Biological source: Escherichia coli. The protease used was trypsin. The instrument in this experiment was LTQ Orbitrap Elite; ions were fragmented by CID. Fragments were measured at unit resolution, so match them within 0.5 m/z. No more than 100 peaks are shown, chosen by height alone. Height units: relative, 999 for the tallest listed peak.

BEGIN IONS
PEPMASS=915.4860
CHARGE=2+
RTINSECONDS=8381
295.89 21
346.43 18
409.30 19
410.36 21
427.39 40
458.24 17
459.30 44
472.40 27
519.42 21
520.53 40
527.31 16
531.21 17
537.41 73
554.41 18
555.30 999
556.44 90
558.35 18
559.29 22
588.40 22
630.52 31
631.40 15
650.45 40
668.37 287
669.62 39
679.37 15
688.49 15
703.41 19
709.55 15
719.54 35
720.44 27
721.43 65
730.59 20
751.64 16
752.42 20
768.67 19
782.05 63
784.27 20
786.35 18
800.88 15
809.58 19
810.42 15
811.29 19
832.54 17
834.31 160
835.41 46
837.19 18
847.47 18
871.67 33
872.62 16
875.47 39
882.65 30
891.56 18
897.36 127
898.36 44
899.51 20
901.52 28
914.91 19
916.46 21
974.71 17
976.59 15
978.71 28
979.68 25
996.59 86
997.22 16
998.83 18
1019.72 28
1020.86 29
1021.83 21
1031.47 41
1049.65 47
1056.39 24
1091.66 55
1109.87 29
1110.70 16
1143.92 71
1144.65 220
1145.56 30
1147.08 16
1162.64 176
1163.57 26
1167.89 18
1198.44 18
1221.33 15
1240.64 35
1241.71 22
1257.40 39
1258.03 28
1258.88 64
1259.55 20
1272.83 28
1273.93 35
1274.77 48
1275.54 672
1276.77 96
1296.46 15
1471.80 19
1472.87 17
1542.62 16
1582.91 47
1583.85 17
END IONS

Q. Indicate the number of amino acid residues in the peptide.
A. The peptide is 16 residues long.

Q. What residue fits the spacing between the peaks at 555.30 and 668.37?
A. The peaks are 113.07 apart, matching leucine or isoleucine (L/I) with residue mass 113.08.

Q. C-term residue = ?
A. Residue: lysine (K).

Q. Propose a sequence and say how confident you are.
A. [-17.0265]-QTTDEYINTILPPLTK
Confidence: near certain
Lower-ranked matches: nothing close

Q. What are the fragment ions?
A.
537.41,y5-H2O
555.30,y5
556.44,y5 13C
650.45,y6-H2O
668.37,y6
834.31,b7
835.41,b7 13C
882.65,y8
996.59,y9
1031.47,b9-H2O
1091.66,y10-H2O
1144.65,b10-H2O
1162.64,b10
1163.57,b10 13C
1272.83,y11
1275.54,b11
1582.91,b14
1583.85,b14 13C

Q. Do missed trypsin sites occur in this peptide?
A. Zero missed sites.

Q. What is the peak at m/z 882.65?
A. At m/z 882.65: y8, corresponding to the last 8 residues (TILPPLTK), charge 1+.